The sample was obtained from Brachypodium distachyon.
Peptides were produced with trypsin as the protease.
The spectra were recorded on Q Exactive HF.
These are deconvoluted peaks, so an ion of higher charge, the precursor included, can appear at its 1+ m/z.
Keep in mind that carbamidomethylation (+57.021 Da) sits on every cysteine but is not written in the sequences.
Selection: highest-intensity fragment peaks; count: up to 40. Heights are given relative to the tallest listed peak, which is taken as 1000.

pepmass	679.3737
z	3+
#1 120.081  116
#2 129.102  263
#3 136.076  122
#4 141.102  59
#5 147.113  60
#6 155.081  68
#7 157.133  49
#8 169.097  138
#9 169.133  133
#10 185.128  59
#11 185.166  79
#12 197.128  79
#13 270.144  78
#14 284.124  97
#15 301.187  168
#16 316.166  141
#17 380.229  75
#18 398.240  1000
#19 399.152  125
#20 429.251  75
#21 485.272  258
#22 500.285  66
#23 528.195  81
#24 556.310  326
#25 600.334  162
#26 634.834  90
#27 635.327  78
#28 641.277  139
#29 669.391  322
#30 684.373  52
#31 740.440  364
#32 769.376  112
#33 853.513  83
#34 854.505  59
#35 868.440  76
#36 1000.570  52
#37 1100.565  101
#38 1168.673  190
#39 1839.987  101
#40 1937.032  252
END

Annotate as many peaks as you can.
y1 +K (147.113), y3 +PG (301.187), y4 +P (398.240), y5 +S (485.272), y6 +A (556.310), y7 +I (669.391), y9 +LA (853.513), y12 +PAF (1168.673), y18 (1839.987), y19 +P (1937.032), b2 +VP (197.128), b8 (868.440), y1-H2O (129.102), y4-H2O (380.229), y6-NH3^2 (270.144), a2 (169.133), PA-CO internal (141.102), PG internal (155.081), LA-CO internal (157.133), PA internal (169.097), LA internal (185.128), PGE internal (284.124), PAF internal (316.166), PGED internal (399.152), PAFL internal (429.251), PAFLA internal (500.285), PGEDE internal (528.195), PGEDEL internal (641.277), imm F (120.081)

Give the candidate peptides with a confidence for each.
* VPGEDELKPAFLAIASPPGK (prob. 99%)

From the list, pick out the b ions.
b2 and b8.

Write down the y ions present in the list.
y1, y3, y4, y5, y6, y7, y9, y12, y18 and y19.

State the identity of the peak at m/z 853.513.
That's y9 at m/z 853.513, in other words the last 9 residues (LAIASPPGK), charge 1+.